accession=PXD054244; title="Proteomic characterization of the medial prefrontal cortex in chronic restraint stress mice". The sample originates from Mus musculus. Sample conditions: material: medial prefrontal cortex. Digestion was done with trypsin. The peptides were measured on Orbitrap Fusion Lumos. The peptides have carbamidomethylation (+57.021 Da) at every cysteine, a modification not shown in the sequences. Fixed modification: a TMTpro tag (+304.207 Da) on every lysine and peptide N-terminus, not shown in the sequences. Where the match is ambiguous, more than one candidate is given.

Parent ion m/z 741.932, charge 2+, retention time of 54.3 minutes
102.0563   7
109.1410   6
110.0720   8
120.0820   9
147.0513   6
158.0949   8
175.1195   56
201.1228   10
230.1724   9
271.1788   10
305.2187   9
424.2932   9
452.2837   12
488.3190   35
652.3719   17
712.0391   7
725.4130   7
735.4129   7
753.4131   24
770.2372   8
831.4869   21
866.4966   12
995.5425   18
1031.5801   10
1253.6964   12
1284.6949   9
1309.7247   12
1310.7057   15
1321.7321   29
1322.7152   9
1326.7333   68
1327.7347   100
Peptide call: FAETIETVLR
Assignment confidence: 99%
Calculated monoisotopic mass: 1481.8414 Da
Share of listed intensity explained: 47%
Bonds covered: 6 of 9
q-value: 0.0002
Observed mass: 1481.849 Da
Order not fixed by the main ion series: A2-E3, T7-L9
Assigned peaks: imm E at 102.06 | imm F at 120.08 | y1-NH3 at 158.09 | y1 at 175.12 | internal TV at 201.12 | y2-NH3 at 271.18 | a1 at 424.29 | b1 at 452.28 | y4 at 488.32 | b3 at 652.37 | a4 at 725.41 | b4-H2O at 735.41 | b4 at 753.41 | y7 at 831.49 | b5 at 866.50 | b6 at 995.54 | y9 at 1031.58